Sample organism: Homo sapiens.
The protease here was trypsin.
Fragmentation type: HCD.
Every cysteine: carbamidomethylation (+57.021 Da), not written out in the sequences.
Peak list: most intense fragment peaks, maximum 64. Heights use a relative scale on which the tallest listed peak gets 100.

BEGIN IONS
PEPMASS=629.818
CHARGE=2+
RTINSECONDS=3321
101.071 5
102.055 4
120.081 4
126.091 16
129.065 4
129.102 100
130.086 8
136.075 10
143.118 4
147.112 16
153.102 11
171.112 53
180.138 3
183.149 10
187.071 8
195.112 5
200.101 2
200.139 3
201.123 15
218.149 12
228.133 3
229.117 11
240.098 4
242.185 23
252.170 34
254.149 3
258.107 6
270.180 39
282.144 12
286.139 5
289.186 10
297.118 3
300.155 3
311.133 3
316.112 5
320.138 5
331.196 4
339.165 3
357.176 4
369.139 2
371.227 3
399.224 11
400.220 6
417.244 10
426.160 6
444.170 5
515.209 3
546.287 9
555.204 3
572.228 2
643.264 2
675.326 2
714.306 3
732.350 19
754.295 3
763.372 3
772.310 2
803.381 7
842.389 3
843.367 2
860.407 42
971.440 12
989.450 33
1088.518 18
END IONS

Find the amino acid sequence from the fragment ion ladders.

Precursor (2+) at m/z 629.818: neutral mass 1257.621 Da.

y ions in order from the C-terminus, measured from water plus a proton (19.018):
y1 147.112: +128.094 = K
y2 218.149: +71.037 = A
y3 289.186: +71.037 = A
y4 417.244: +128.058 = Q
y5 546.287: +129.043 = E
y6 675.326: +129.039 = E
y7 732.350: +57.024 = G
y8 803.381: +71.031 = A
y9 860.407: +57.026 = G
y10 989.450: +129.043 = E
y11 1088.518: +99.068 = V
Between the last y ion and the whole peptide (MH+): 170.11 = a gap that may be A + V, or G + L/I (this step gives no order)

Series: b; read from: N-terminus; start: a proton (1.007):
b? 171.112: +170.105 = a gap that may be A + V, or G + L/I (this step gives no order)
b? 270.180: +99.068 = V
b? 399.224: +129.044 = E
b? 842.389: +443.165 = a stretch that the mass alone does not identify

That gives [170.105]VEGAGEEQAAK; these steps do not settle the rest.

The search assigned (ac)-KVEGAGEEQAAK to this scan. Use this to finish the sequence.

The gap of 170.105 is (ac)-K, calculated 170.106.
Its calculated mass is 1257.620 Da, and the precursor gives 1257.621.

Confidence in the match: almost certain
What each peak is:
101.071,Imm-Q
102.055,Imm-E
129.065,GA internal
129.102,y1-H2O+
130.086,y1-NH3+
143.118,a1+
147.112,y1+
171.112,b1+
187.071,EG internal
200.101,QA internal
200.139,y2-H2O+
201.123,y2-NH3+
218.149,y2+
229.117,VE internal
240.098,EQ-H2O internal
242.185,a2+
252.170,b2-H2O+
258.107,EQ internal
270.180,b2+
286.139,VEG internal
289.186,y3+
316.112,GEE internal
357.176,b7++
371.227,a3+
399.224,b3+
400.220,y4-NH3+
417.244,y4+
444.170,GEEQ internal
546.287,y5+
675.326,y6+
732.350,y7+
803.381,y8+
842.389,b8+
860.407,y9+
971.440,y10-H2O+
989.450,y10+
1088.518,y11+